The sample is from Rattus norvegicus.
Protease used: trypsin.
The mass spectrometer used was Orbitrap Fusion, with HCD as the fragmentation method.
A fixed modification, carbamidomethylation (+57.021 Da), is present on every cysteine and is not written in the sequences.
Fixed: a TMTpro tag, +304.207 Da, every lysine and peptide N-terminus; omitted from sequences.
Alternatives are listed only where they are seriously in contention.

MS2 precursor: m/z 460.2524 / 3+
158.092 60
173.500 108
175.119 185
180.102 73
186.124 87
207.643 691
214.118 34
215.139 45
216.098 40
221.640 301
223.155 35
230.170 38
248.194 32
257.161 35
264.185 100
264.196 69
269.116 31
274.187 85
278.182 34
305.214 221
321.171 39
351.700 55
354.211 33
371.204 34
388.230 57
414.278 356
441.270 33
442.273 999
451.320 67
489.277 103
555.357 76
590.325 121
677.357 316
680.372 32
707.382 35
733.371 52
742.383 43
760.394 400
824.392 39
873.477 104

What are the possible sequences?
1) HIM(ox)STTNVR 99%

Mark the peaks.
442.273: b(1) | 760.394: y(7)-CH4SO | 414.278: a(1) | 677.357: y(6) | 221.640: b(1)^2 | 305.214: intact tag | 175.119: y(1) | 590.325: y(5) | 873.477: y(8)-CH4SO | 489.277: y(4) | 186.124: internal NV-CO | 274.187: y(2) | 555.357: b(2) | 158.092: y(1)-NH3 | 388.230: y(3) | 351.700: b(3)^2 | 216.098: internal TN | 824.392: y(7) | 257.161: y(2)-NH3 | 371.204: y(3)-NH3 | 278.182: b(2)^2 | 214.118: internal NV

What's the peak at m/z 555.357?
What appears at m/z 555.357 is b(2), namely the first 2 residues (HI), charge 1+.